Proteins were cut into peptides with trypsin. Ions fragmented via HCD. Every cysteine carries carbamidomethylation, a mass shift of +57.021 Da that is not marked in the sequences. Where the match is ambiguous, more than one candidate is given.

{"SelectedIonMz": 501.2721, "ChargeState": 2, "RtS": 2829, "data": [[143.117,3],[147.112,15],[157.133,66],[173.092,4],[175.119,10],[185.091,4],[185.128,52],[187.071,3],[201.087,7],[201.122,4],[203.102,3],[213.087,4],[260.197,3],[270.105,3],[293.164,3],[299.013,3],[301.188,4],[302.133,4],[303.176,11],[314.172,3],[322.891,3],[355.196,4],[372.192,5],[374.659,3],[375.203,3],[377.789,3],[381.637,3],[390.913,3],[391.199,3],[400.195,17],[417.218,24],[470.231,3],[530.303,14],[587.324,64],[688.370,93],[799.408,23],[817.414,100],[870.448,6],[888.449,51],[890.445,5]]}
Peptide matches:
1. LAETGLNQR | 0.99
PTMs: none
Elemental formula: C41H72N14O15
Calculated mass: 1000.5302 Da
Bond coverage: 8 of 8
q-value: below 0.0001
Protein match: Glycosyltransferase (B9G79_09745, A0A1Z3N8M8)
Protein positions: 29-37
Organism: Bdellovibrio bacteriovorus
Residues whose order the peaks leave open: none
Ions assigned: y1 (175.12) | y2 (303.18) | y3 (417.22) | y4 (530.30) | y5 (587.32) | y6 (688.37) | y7 (817.41) | y8 (888.45) | b2 (185.13) | b3 (314.17) | y3-NH3 (400.20) | y7-H2O (799.41) | y8-H2O (870.45) | a2 (157.13) | int. AE-CO (173.09) | int. AE (201.09) | int. AET (302.13)